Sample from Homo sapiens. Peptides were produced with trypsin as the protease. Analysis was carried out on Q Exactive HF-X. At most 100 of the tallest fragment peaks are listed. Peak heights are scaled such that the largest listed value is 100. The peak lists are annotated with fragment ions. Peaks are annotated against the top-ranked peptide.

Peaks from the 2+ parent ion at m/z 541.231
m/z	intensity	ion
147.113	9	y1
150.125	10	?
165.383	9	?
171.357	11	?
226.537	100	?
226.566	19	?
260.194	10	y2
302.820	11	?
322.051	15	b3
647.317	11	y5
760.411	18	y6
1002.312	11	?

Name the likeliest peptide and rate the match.
C(mmts)GDLEEELK
Confidence in the match: 0.99
Also possible: none

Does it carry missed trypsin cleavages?
None were missed.

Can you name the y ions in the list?
y1, y2, y5 and y6.

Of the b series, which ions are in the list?
b3.

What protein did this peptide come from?
Tropomyosin beta chain (TPM2, P07951), residues 190 to 198 (shared; other genes: 1).